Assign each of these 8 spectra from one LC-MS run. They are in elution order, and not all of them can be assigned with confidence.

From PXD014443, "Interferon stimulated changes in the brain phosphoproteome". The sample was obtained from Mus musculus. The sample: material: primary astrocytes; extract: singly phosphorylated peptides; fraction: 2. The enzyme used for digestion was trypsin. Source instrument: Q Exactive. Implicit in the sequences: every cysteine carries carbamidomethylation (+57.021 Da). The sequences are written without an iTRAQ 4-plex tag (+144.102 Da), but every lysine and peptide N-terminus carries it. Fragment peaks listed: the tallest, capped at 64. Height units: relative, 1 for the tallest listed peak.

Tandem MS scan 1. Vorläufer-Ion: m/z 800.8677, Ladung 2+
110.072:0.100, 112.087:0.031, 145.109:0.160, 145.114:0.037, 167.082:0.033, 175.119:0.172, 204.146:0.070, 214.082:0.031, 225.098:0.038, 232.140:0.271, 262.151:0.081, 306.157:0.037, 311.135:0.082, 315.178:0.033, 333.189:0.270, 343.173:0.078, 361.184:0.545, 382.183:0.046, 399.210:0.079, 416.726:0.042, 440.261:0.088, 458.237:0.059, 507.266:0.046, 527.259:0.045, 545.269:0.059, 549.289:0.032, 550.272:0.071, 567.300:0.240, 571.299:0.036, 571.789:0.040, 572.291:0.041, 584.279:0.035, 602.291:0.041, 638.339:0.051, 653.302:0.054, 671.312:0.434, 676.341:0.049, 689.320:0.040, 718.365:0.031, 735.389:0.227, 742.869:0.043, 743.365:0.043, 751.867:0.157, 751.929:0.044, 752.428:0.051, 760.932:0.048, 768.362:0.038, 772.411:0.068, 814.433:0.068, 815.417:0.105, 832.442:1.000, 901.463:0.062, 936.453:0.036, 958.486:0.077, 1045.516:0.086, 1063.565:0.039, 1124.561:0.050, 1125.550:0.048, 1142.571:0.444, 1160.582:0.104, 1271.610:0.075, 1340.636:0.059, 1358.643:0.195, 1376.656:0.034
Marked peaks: imm H 110.072, imm R-NH3 112.087, intact tag 145.109, y1 175.119, a1 204.146, internal HS 225.098, b1 232.140, y2 262.151, internal PAH 306.157, a2 333.189, b2-H2O 343.173, b2 361.184, y3-NH3 382.183, y3 399.210, y8^2 416.726, b3 458.237, b4-H2O 527.259, b4 545.269, y5-H2O 549.289, y5-NH3 550.272, y5 567.300, internal PPAPAH 571.299, y12-H3PO4^2 571.789, y12-H3PO4^2 iso1 572.291, b5-H2O 584.279, b5 602.291, y6 638.339, b6-H3PO4 671.312, y7-NH3 718.365, y7 735.389, b7-H3PO4 768.362, y8-H2O 814.433, y8-NH3 815.417, y8 832.442, y9-H3PO4 901.463, b9-H3PO4 936.453, y10-H3PO4 958.486, y11-H3PO4 1045.516, y12-H3PO4 1142.571, y13-H3PO4 1271.610
Suggested sequence: SEPSGS(ph)PPAPAHSR, near certain, 99%
Matched intensity: 79% | Observed mass: 1599.721 Da

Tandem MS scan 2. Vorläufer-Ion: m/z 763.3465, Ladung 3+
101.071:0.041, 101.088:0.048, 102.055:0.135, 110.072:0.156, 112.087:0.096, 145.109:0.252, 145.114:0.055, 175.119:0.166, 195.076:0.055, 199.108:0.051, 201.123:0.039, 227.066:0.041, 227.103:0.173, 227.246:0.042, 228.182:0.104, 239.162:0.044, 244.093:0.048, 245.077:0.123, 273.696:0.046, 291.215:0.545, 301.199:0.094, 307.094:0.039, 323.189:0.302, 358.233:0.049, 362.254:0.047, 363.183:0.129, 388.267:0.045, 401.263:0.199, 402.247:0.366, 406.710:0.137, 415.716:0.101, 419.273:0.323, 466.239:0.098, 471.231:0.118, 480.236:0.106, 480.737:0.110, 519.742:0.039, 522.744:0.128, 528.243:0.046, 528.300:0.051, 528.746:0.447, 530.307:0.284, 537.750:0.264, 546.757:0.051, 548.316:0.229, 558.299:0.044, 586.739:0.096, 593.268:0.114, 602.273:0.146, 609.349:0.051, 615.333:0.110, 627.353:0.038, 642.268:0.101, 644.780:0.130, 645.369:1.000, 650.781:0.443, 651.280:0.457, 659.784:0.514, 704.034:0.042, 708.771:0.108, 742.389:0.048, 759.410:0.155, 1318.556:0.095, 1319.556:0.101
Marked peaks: imm Q 101.071, imm E 102.055, imm R-NH3 112.087, intact tag 145.109, internal PE-CO 199.108, internal ED-H2O 227.066, internal PE 227.103, internal NE 244.093, internal ED 245.077, y1 291.215, y4^2 323.189, b2 358.233, y2-H2O 401.263, y2-NH3 402.247, b7-H3PO4^2 415.716, y2 419.273, b8-H3PO4^2 480.236, b8-H3PO4^2 iso1 480.737, b4-H2O 528.300, y3-H2O 530.307, b9-H3PO4^2 537.750, y3 548.316, b9^2 586.739, b10-H3PO4^2 602.273, b5-H3PO4 615.333, y4-H2O 627.353, y4 645.369, b11-H3PO4^2 659.784, b11^2 708.771, y5-NH3 742.389, y5 759.410, b11-H3PO4 1318.556, b11-H3PO4 iso1 1319.556
Suggested sequence: GRTSS(ph)TNEDEDLNPEQK, toss-up, 40%; alternatively GRTS(ph)STNEDEDLNPEQK, long shot, 30%; alternatively GRTSST(ph)NEDEDLNPEQK, long shot, 20%; alternatively GRT(ph)SSTNEDEDLNPEQK, long shot, 10%
Observed mass: 2287.018 Da

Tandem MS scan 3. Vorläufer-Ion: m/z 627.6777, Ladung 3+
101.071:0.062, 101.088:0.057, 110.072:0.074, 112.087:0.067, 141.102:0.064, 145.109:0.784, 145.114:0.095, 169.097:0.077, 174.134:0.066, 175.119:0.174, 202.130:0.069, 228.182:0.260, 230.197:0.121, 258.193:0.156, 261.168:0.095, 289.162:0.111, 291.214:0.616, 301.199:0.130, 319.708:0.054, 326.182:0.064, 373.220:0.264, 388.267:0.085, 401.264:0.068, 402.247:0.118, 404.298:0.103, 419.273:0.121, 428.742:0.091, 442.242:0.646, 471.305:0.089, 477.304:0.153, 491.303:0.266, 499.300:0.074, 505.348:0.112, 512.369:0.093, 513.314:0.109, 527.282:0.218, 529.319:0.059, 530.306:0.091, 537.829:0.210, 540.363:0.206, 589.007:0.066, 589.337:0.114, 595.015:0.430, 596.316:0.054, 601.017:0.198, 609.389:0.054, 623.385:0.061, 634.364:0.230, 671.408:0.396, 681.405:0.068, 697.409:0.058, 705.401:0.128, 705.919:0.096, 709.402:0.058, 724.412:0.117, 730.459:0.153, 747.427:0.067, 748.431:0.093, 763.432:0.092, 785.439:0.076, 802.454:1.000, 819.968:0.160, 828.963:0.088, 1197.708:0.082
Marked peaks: imm Q 101.071, internal PA-CO 141.102, intact tag 145.109, internal PA 169.097, a1 230.197, b1 258.193, y1 291.214, b2 373.220, y2-H2O 401.264, y2-NH3 402.247, y2 419.273, b3-H3PO4 442.242, b7-H3PO4^2 491.303, y7-NH3^2 529.319, y3-NH3 530.306, y7^2 537.829, internal PGLK 540.363, p-H3PO4^3 595.015, b5-H3PO4 596.316, y4 634.364, y10^2 671.408, y5 705.401, y11-H3PO4^2 705.919, b6-H3PO4 709.402, y12-H3PO4^2 763.432, y6 802.454
Suggested sequence: IDS(ph)PGLKPASQQK, near certain, 99%
Matched intensity: 62% | Observed mass: 1880.011 Da

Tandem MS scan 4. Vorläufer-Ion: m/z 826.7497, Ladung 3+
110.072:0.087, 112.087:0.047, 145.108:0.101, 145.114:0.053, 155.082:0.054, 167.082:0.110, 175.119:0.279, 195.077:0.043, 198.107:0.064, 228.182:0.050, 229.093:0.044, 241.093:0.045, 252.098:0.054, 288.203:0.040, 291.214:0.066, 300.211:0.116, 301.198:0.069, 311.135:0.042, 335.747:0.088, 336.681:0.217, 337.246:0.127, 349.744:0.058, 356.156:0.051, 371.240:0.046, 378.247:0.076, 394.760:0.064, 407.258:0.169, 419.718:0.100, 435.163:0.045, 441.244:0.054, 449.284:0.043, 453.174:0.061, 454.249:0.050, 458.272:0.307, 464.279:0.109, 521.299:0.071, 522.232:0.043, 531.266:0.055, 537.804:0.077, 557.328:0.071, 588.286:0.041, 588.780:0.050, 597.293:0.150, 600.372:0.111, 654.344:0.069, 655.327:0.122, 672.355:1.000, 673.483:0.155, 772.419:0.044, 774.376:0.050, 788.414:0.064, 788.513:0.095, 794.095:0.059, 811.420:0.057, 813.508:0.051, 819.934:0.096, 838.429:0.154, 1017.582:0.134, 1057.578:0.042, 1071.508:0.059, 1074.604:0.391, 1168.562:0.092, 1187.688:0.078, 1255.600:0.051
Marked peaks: imm R-NH3 112.087, intact tag 145.108, internal PG 155.082, y1 175.119, y2 288.203, b4^2 336.681, y4^2 337.246, internal PGSN 356.156, y5^2 394.760, b6-H3PO4^2 419.718, y9^2 537.804, b3 557.328, b10-H3PO4^2 597.293, b4-H2O 654.344, b4-NH3 655.327, b4 672.355, y4 673.483, y5 788.513, p-H3PO4^3 794.095, b6-H3PO4 838.429, y8 1017.582, y9-NH3 1057.578, y9 1074.604, y10 1187.688
Suggested sequence: RQQDPS(ph)PGSNLGGGDDLKLR, near certain, 98%
Matched intensity: 56% | Observed mass: 2477.227 Da

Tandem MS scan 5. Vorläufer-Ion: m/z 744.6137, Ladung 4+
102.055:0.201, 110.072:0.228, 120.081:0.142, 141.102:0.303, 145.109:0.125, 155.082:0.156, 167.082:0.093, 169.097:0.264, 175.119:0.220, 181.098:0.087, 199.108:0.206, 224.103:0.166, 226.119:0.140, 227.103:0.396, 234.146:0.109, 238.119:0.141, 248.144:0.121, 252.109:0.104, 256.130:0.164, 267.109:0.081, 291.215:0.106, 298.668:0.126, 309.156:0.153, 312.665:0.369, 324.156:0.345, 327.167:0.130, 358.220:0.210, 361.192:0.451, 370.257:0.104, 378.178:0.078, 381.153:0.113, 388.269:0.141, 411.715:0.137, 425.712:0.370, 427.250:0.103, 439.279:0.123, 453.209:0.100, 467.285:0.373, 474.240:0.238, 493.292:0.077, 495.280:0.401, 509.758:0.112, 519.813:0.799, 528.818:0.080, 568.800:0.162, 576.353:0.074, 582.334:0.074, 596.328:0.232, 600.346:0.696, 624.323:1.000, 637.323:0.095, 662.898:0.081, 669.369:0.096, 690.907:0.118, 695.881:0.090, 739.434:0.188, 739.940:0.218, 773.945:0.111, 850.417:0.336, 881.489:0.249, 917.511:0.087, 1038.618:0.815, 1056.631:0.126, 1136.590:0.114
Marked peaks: imm E 102.055, imm H 110.072, internal PA-CO 141.102, intact tag 145.109, internal PG 155.082, internal PA 169.097, y1 175.119, internal EP-CO 199.108, internal PGA 226.119, internal EP 227.103, internal PAS-H2O 238.119, b3^2 248.144, internal NH 252.109, internal PAS 256.130, internal HE 267.109, b4^2 312.665, internal PEP 324.156, internal PGAT 327.167, b2 358.220, b5^2 361.192, internal PK 370.257, internal NHE 381.153, b6^2 425.712, a3 467.285, b7^2 474.240, b3 495.280, b8^2 509.758, y8-H3PO4^2 519.813, y8^2 568.800, y9-H3PO4^2 576.353, y5-H2O 582.334, a4 596.328, y5 600.346, b4 624.323, y6-H3PO4 669.369, y12-H3PO4^2 690.907, y13-H3PO4^2 739.434, y13-H3PO4^2 iso1 739.940, b6 850.417, y8-H3PO4 1038.618, y8 1136.590
Suggested sequence: VNHEPEPASGAS(ph)PGATIPKS(ph)PSQLR, likely, 80%; alternatively VNHEPEPAS(ph)GASPGATIPKS(ph)PSQLR, long shot, 15%
Observed mass: 2974.426 Da

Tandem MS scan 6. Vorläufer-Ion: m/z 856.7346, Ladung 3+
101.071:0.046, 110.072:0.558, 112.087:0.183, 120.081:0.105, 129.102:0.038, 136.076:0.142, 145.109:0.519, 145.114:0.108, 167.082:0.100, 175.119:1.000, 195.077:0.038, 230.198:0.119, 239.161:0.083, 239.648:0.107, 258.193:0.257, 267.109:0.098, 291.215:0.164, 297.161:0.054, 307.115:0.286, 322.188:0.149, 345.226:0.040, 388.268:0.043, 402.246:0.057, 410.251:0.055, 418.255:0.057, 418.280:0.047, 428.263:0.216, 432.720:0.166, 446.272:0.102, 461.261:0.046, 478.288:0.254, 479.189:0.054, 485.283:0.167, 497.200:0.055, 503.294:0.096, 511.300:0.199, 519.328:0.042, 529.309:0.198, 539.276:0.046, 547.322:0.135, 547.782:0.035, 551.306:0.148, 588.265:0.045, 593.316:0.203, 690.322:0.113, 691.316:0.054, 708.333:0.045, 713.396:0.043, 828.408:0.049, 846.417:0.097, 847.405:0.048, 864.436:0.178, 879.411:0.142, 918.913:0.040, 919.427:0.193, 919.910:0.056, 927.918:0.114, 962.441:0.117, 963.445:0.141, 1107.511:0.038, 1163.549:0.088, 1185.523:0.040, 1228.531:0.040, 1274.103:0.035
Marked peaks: imm H 110.072, imm R-NH3 112.087, imm F 120.081, intact tag 145.109, y1 175.119, a1 230.198, y3^2 239.648, b1 258.193, internal HE 267.109, y4^2 297.161, b2 345.226, a3 418.280, b3-H2O 428.263, y7^2 432.720, b3 446.272, y3-NH3 461.261, y3 478.288, a4 519.328, b4-H2O 529.309, b4 547.322, y4 593.316, y5-NH3 691.316, b6-H3PO4 713.396, y7-H2O 846.417, y7-NH3 847.405, y7 864.436, y15^2 879.411, y8-NH3 962.441, y8-NH3 iso1 963.445, y10-NH3 1228.531
Suggested sequence: LSTTPS(ph)PTNSLHEDGVDDFRR, very likely, 95%
Matched intensity: 64% | Observed mass: 2567.182 Da

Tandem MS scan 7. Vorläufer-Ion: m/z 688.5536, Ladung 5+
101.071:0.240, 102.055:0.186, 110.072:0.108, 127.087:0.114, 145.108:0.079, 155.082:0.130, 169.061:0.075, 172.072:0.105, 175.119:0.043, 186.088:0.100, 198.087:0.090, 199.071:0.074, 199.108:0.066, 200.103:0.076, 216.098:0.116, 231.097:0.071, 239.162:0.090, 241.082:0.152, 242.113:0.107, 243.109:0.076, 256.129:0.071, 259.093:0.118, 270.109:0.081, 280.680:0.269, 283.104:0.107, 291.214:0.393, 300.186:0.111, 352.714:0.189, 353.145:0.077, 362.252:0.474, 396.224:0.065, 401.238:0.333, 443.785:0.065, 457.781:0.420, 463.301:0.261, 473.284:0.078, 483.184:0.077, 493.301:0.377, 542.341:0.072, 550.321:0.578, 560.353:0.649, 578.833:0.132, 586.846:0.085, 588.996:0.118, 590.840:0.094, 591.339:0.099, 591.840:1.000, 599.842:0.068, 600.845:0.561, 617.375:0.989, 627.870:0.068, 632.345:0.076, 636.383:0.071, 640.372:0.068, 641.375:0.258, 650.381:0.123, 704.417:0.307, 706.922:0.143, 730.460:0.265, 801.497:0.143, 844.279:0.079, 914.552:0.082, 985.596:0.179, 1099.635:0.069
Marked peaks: imm Q 101.071, imm E 102.055, internal GP-CO 127.087, intact tag 145.108, internal GP 155.082, internal GN 172.072, internal AN 186.088, internal NT-H2O 198.087, internal PT 199.108, internal AQ 200.103, internal NT 216.098, internal ET 231.097, internal EE-H2O 241.082, internal GNA 243.109, internal GPT 256.129, internal EE 259.093, y4^2 280.680, y1 291.214, y5-H2O^2 300.186, b4^2 352.714, y2 362.252, internal PLAN 396.224, b5^2 401.238, b6^2 457.781, y3 463.301, b7^2 493.301, y4-H2O 542.341, b8^2 550.321, y4 560.353, b9-H2O^2 591.840, b9^2 600.845, y5 617.375, b10-H2O^2 641.375, b10^2 650.381, b4 704.417, b11^2 706.922, y6 730.460, y7 801.497, b6 914.552, b7 985.596, b8 1099.635
Suggested sequence: KSAEPLANTVLAS(ph)ETEEEGNAQALGPTAK, toss-up, 60%; alternatively KSAEPLANTVLASET(ph)EEEGNAQALGPTAK, long shot, 35%
Observed mass: 3437.732 Da

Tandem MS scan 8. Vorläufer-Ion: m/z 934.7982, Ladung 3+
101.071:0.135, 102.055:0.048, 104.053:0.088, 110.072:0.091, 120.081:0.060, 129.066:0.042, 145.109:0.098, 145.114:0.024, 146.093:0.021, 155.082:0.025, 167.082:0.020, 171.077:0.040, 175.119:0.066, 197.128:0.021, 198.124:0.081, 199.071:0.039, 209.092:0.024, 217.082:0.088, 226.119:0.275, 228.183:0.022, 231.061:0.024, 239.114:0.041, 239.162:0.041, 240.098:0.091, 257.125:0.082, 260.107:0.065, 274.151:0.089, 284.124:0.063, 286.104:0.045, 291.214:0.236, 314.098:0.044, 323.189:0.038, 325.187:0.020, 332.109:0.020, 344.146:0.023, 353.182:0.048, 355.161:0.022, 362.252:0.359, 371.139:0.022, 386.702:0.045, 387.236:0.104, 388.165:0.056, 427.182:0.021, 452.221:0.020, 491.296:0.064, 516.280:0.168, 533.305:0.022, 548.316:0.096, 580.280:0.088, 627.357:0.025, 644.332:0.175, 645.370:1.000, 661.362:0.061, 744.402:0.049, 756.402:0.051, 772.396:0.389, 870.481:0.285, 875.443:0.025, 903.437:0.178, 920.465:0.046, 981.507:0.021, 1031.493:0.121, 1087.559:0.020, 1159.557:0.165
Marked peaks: imm Q 101.071, imm E 102.055, imm M 104.053, intact tag 145.109, internal PG 155.082, internal PQ-CO 198.124, internal DT-H2O 199.071, internal DT 217.082, internal PQ 226.119, internal DD 231.061, internal QQ 257.125, internal QM 260.107, b1 274.151, internal PGE 284.124, y1 291.214, internal DDT-H2O 314.098, y5^2 323.189, internal DDT 332.109, internal LDD 344.146, internal EPQ 355.161, y2 362.252, b2 387.236, internal QQM 388.165, y3 491.296, b3 516.280, y4 548.316, y5-H2O 627.357, b4 644.332, y5 645.370, a5 744.402, y6-NH3 756.402, b5 772.396, y7 870.481, a6 875.443, b6 903.437, y8-H2O 981.507, b7 1031.493, b8 1159.557
Suggested sequence: ELEQQMQQILDDTSEPQPGEAK, near certain, 99%
Matched intensity: 82% | Observed mass: 2801.373 Da